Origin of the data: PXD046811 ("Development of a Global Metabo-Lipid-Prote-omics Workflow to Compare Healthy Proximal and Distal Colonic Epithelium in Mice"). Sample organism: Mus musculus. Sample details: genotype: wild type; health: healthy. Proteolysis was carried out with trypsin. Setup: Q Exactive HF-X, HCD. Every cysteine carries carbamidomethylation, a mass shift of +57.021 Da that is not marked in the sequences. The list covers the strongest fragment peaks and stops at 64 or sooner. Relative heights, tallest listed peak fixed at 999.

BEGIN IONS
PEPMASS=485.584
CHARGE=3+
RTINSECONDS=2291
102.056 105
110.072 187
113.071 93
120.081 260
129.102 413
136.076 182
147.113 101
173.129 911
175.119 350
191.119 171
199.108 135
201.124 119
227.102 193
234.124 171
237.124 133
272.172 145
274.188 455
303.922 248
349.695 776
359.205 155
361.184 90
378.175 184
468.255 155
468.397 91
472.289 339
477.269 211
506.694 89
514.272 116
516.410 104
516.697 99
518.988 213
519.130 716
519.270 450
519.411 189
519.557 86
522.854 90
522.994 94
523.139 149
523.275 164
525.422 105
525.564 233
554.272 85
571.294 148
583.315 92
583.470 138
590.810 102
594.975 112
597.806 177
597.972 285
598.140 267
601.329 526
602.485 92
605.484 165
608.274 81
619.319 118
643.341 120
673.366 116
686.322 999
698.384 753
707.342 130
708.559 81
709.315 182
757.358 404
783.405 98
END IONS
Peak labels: 102.056 = imm. E | 120.081 = b2-NH3++ | 175.119 = y1+ | 272.172 = y2+ | 349.695 = y6++ | 359.205 = y3+ | 472.289 = y4+ | 514.272 = b5+ | 554.272 = b6-NH3+ | 571.294 = b6+ | 583.315 = y5-H2O+ | 601.329 = y5+ | 686.322 = b7+ | 698.384 = y6+ | 757.358 = b8+
Possible identities:
1. RVGNSGDAPELSPR (confidence 0.99)
Molecular formula: C59H99N21O22 | Calculated mass: 1453.7274 Da | Bonds covered: 9 of 13 | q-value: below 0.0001 | From protein: Leucine zipper protein 1 (Luzp1, Q8R4U7) | Species: Mus musculus | Order not fixed by the main ion series: R1-S5